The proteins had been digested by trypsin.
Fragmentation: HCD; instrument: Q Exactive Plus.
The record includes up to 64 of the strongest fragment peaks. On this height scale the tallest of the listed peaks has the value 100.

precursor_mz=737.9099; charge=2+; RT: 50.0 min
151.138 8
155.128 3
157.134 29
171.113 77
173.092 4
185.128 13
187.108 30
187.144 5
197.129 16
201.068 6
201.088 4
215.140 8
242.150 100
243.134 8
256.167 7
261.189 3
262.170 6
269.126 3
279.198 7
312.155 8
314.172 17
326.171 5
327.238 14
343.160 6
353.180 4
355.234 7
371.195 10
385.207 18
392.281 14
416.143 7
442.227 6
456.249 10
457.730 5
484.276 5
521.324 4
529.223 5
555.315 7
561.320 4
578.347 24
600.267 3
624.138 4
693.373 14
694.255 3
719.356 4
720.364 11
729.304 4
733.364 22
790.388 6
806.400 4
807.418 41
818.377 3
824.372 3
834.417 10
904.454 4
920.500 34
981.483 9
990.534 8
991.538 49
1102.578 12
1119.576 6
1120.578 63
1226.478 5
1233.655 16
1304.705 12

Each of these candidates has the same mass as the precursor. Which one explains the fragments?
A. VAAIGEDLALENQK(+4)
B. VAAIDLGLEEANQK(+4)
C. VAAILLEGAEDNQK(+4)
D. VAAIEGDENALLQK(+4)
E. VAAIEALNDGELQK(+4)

VAAIEALNDGELQK(+4), choice E.

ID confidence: 0.99
Peaks accounted for: y1 (151.138) | y2 (279.198) | y3 (392.281) | y4 (521.324) | y5 (578.347) | y6 (693.373) | y7 (807.418) | y8 (920.500) | y9 (991.538) | y10 (1120.578) | y11 (1233.655) | y12 (1304.705) | b2 (171.113) | b3 (242.150) | b4 (355.234) | b5 (484.276) | b6 (555.315) | y2-NH3 (262.170) | y5-NH3 (561.320) | y7-NH3 (790.388) | y10-H2O (1102.578) | a4 (327.238) | AI-CO internal (157.134) | EA-CO internal (173.092) | AI internal (185.128) | EA internal (201.088) | IE-CO internal (215.140) | IE internal (243.134) | AAI internal (256.167) | AIE internal (314.172) | LND internal (343.160) | ELQ-H2O internal (353.180) | ELQ internal (371.195) | AAIE internal (385.207) | NDGE internal (416.143)